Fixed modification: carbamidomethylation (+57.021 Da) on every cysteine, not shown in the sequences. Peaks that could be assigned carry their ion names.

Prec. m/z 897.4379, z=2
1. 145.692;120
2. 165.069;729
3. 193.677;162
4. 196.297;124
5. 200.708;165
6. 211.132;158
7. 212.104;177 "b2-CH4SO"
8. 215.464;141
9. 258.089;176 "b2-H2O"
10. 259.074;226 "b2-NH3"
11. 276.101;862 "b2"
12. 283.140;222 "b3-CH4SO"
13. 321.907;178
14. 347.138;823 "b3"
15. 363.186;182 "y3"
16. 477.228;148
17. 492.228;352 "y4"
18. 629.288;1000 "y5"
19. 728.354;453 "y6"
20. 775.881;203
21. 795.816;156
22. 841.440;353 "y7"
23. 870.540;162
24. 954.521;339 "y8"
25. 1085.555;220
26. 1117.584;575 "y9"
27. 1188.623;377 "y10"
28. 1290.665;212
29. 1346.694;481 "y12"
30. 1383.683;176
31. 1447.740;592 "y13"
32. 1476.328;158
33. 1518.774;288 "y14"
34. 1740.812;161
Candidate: M[Oxidation]QATGTAYIIVHESEK - 0.99
Chemical formula: C77H124N20O27S
Calculated monoisotopic mass: 1792.8666 Da
Precursor error: -3.0 ppm
Explained intensity: 69%
Bonds covered: 11 of 15
Protein match: DEAD/DEAH box helicase domain protein (Fjoh_2613, A5FGM8)
Location: 324-339
Organism: Flavobacterium johnsoniae
Measured neutral mass: 1792.861 Da
Residues the ladder does not order: M1-Q2, G5-T6, S14-K16

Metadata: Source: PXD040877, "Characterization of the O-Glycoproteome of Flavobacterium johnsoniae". Taxon: Flavobacterium johnsoniae UW101. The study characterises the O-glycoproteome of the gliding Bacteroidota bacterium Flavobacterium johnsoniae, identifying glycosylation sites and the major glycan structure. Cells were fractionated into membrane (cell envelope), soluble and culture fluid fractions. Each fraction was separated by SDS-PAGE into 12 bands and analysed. Conditions of this sample: strain: UW101; extract: SDS-PAGE gel bands, trypsin digest. Proteins were digested with trypsin. Recorded on Orbitrap Fusion Lumos.